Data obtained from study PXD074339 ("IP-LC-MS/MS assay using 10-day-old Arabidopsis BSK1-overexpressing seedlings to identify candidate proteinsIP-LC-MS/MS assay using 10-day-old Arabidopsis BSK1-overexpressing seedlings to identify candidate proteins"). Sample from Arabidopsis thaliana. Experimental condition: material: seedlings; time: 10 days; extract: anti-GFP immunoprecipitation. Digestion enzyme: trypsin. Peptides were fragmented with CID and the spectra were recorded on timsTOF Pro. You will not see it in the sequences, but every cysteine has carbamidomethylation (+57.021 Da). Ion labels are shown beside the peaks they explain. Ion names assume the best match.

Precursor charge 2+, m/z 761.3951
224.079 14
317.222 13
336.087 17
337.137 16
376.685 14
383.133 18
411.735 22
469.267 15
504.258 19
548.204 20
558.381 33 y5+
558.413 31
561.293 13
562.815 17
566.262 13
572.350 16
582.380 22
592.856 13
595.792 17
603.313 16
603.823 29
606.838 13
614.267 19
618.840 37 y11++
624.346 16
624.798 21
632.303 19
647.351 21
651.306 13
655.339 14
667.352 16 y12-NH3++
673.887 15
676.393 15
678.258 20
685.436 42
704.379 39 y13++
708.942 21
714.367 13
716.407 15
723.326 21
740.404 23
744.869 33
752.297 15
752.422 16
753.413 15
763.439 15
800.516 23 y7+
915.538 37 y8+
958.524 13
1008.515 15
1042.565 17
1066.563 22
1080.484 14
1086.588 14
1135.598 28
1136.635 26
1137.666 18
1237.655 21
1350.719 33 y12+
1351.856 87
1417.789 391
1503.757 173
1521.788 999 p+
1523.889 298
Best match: NGNTGYDEIRAAIK (0.90)
PTMs: none | Elemental formula: C64H104N20O23 | Theoretical neutral mass: 1520.7583 Da | Precursor mass error: +11.4 ppm | Bond coverage: 6 of 13 | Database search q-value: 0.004 | Neutral mass: 1520.776 Da | Residues the ladder does not order: T4-Y6, E8-I9, R10-K14